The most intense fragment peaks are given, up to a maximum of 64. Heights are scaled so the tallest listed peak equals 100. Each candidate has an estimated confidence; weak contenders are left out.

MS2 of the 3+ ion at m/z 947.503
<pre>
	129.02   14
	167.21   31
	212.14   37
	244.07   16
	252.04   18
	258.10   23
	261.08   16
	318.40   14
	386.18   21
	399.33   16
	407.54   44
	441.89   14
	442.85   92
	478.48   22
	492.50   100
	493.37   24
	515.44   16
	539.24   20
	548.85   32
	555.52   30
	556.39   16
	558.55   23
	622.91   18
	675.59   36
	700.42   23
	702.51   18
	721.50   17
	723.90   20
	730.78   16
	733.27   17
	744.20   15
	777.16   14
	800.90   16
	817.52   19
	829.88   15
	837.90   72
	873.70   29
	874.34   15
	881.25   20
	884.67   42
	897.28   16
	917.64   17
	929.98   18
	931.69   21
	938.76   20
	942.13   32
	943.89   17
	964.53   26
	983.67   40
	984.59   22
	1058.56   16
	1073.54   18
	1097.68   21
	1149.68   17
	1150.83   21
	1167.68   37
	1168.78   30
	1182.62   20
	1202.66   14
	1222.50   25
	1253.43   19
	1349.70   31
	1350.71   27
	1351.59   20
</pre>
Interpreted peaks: 261.08: y2 +NK; 539.24: y4 +MF; 964.53: y8; 1349.70: y11 +PC[+57.0215]K; 675.59: y11²⁺; 837.90: y14²⁺ +PNL; 252.04: b2 +[+57.0215]-HG; 399.33: b3 +F; 700.42: b6 +TSL; 407.54: b7²⁺ +L; 884.67: b8 +A; 442.85: b8²⁺; 983.67: b9 +V; 492.50: b9²⁺; 548.85: b10²⁺ +I; 1167.68: b11 +A; 730.78: b20³⁺; 1149.68: b11-H2O; 167.21: a1; 929.98: y16²⁺ or b17-H2O²⁺; 984.59: b9 iso1; 1168.78: b11 iso1; 1350.71: y11 iso1
Proposed peptides:
1) [+57.0215]-HGFTSLLAVIAPNLPC[+57.0215]KPNTLMFNK 0.40

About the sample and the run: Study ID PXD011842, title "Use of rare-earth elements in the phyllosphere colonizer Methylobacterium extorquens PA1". Organism(s): Methylorubrum extorquens PA1. Conditions of this sample: strain: PA1; material: bacterial cells. The peptides result from digestion with trypsin. The measurements used Orbitrap Fusion as the mass spectrometer and HCD for fragmentation. Fragments were measured at unit resolution, so match them within 0.5 m/z.